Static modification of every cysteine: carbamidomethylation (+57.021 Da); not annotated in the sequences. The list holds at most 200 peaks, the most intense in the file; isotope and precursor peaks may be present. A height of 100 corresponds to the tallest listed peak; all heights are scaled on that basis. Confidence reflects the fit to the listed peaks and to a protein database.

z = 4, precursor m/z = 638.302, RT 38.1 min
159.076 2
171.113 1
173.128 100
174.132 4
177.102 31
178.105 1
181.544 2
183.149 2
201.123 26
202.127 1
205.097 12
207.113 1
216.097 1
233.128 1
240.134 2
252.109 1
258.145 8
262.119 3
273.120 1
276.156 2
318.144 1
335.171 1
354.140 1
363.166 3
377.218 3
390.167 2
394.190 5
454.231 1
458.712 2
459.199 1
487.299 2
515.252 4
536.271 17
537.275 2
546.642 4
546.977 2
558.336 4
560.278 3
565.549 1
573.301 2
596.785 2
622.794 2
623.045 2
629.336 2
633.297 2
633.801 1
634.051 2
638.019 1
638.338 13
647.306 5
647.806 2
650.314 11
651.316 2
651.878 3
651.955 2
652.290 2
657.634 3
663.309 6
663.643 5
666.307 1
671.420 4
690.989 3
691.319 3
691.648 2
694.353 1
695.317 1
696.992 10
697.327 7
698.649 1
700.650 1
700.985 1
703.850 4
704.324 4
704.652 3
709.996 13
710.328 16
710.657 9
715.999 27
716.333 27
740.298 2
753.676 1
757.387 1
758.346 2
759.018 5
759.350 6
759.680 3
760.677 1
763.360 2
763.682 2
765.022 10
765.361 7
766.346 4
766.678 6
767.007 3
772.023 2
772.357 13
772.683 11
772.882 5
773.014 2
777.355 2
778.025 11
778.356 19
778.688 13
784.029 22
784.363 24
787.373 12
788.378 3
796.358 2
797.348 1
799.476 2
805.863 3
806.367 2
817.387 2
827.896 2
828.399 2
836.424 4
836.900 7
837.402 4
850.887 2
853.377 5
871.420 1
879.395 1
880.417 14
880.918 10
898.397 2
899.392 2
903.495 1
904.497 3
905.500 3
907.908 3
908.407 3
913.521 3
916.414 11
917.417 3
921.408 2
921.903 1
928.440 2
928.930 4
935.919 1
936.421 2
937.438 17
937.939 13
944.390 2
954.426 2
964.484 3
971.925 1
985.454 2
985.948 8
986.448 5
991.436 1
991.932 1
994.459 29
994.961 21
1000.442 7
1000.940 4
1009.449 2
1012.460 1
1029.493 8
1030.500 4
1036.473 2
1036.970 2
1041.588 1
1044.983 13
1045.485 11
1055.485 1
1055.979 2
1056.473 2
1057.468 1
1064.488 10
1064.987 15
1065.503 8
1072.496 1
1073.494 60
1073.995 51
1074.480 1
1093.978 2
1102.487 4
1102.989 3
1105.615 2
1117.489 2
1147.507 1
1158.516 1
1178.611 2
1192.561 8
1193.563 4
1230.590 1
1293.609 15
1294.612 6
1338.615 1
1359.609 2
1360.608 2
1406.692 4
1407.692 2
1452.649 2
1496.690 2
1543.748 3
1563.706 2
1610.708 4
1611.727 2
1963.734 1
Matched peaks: 276.156 = y(2) +EK, 536.271 = y(4) +PY, 650.314 = y(5) +N, 787.373 = y(6) +H, 394.190 = y(6)^2, 916.414 = y(7) +E, 458.712 = y(7)^2, 1029.493 = y(8) +L, 515.252 = y(8)^2, 1192.561 = y(9) +Y, 596.785 = y(9)^2, 1293.609 = y(10) +T, 647.306 = y(10)^2, 1406.692 = y(11) +I, 703.850 = y(11)^2, 1543.748 = y(12) +H, 836.900 = y(13)^2 +E, 880.417 = y(14)^2 +S, 937.438 = y(15)^2 +N, 994.459 = y(16)^2 +N, 663.309 = y(16)^3, 1044.983 = y(17)^2 +T, 696.992 = y(17)^3, 1073.494 = y(18)^2 +G, 715.999 = y(18)^3, 765.022 = y(19)^3 +F, 784.029 = y(20)^3 +G, 201.123 = b(2) +TV, 258.145 = b(3) +G, 759.018 = b(20)^3, 898.397 = y(7)-18, 899.392 = y(7)-17, 827.896 = y(13)-18^2, 871.420 = y(14)-18^2, 928.440 = y(15)-18^2, 928.930 = y(15)-17^2, 985.454 = y(16)-18^2, 985.948 = y(16)-17^2, 1036.473 = y(17)-17^2, 1064.488 = y(18)-18^2, 1064.987 = y(18)-17^2, 240.134 = b(3)-18, 173.128 = a(2), 634.051 = parent-17^4, 159.076 = int(GT), 177.102 = int(GF-28), 205.097 = int(GF), 216.097 = int(TN), 252.109 = int(HN), 262.119 = int(GFG), 273.120 = int(GTN), 354.140 = int(SEH), 390.167 = int(PYE), 174.132 = a(2) isotope, 178.105 = int(GF-28) isotope, 202.127 = b(2) isotope, 537.275 = y(4) isotope, 647.806 = y(10)^2 isotope, 651.316 = y(5) isotope, 663.643 = y(16)^3 isotope, 697.327 = y(17)^3 isotope, 716.333 = y(18)^3 isotope, 759.350 = b(20)^3 isotope, 759.680 = b(20)^3 2nd isotope, 765.361 = y(19)^3 isotope, 784.363 = y(20)^3 isotope, 788.378 = y(6) isotope, 828.399 = y(13)-18^2 isotope, 837.402 = y(13)^2 isotope, 880.918 = y(14)^2 isotope, 917.417 = y(7) isotope, 937.939 = y(15)^2 isotope, 986.448 = y(16)-17^2 isotope, 994.961 = y(16)^2 isotope, 1030.500 = y(8) isotope, 1036.970 = y(17)-17^2 isotope, 1045.485 = y(17)^2 isotope, 1073.995 = y(18)^2 isotope, 1193.563 = y(9) isotope, 1294.612 = y(10) isotope, 1407.692 = y(11) isotope
Rank 1: TVGFGTNNSEHITYLEHNPYEK
ID confidence: 0.99
Theoretical neutral mass: 2549.1823 Da
Share of listed intensity explained: 69%
From protein: Cell division cycle 5-like protein (CDC5L, Q99459)
Measured neutral mass: 2549.179 Da
Likely interfering peptide: SFQNQIAAIQR/2 at m/z 638.34, with 363.166 = b(3), 487.299 = y(4), 558.336 = y(5), 671.420 = y(6), 799.476 = y(7), 913.521 = y(8)

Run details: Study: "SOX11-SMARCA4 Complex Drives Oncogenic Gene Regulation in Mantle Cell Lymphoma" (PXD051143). Biological source: Homo sapiens. The sample: strain: JVM2; material: nuclear protein extract; genotype: BioID2-SOX11 fusion; treatment: doxycycline 0.1 ug/mL and biotin 50 uM; time: 24 h; extract: streptavidin pull-down of biotinylated proteins. Proteins were cut into peptides with trypsin. The fragmentation method was HCD, and the measurements were made on Orbitrap Fusion Lumos.